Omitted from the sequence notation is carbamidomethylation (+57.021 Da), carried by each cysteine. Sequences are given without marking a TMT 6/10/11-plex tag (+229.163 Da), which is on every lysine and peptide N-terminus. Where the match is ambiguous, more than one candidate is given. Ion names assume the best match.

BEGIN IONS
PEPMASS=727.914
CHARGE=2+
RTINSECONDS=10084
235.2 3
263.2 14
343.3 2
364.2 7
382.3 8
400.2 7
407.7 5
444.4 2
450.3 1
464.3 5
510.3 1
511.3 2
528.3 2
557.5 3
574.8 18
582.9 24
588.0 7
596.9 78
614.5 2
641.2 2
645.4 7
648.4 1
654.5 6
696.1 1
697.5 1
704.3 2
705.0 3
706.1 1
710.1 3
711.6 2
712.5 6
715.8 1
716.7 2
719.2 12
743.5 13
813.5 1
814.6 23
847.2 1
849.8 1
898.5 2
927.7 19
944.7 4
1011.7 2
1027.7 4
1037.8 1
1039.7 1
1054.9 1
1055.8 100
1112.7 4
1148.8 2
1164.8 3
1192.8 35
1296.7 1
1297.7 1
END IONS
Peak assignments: 263.2: y2; 400.2: y3; 528.3: y4; 712.5: y6; 898.5: y8; 1112.7: y10; 343.3: b1; 444.4: b2; 557.5: b3; 743.5: b5; 814.6: b6; 927.7: b7; 1055.8: b8; 1192.8: b9; 596.9: b9 2+; 645.4: b10 2+; 382.3: y3-H2O; 1027.7: a8; 1164.8: a9; 719.2: prec-H2O 2+
Rank 1: LTLGEALQHPF
P(correct): 0.99
Chemical formula: C65[13C]4H108N15[15N]O18
Monoisotopic mass: 1453.8132 Da
Cleavages seen: 9 of 10
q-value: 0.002
From protein: Dual specificity protein kinase CLK2 (CLK2, P49760)
Taxon: Homo sapiens
Observed mass: 1453.813 Da
Residues whose order the peaks leave open: G4-E5

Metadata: Sample: Homo sapiens. Sample details: run type: fraction series; strain: Jurkat; material: cells; health: T-cell acute lymphoblastic leukemia cell line; time: 4 hours; tmt channels: vehicle (DMSO) x3, ALV1 1 µM, ALV2 1 µM; fraction: 11. The protease here was trypsin. How were the spectra acquired? On Orbitrap Fusion Lumos, using CID. Fragment m/z values are accurate only to about 0.5.